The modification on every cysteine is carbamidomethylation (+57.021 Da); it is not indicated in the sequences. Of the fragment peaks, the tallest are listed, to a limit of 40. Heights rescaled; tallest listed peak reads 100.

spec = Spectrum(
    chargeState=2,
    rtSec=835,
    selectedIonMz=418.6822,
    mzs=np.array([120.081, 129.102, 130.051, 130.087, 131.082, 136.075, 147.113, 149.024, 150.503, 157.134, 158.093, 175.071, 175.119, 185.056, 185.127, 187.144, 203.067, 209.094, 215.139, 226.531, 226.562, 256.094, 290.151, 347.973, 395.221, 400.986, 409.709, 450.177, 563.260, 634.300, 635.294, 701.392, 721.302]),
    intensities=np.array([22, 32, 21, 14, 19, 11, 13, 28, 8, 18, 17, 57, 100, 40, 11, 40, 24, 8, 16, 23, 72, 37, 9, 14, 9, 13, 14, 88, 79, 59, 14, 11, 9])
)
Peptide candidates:
1) DSALCDR	0.99
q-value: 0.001 | Measured neutral mass: 835.350 Da | Residues the ladder does not order: D1-S2, C5-D6
Assigned peaks: 175.119 y_1; 450.177 y_3; 563.260 y_4; 634.300 y_5; 203.067 b_2; 158.093 y_1-NH3; 185.056 b_2-H2O; 256.094 b_3-H2O; 175.071 a_2; 157.134 internal AL-CO; 185.127 internal AL

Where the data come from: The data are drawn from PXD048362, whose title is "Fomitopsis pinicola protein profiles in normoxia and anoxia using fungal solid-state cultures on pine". Sample species: Fomitopsis pinicola. Proteins run briefly into SDS-PAGE, excised as a single band, trypsin digested; peptides analysed by LC-MS/MS on an Orbitrap (Q-Exactive HF / Exploris 480). Digestion of the proteins employed trypsin. The spectra were recorded on Orbitrap Exploris 480.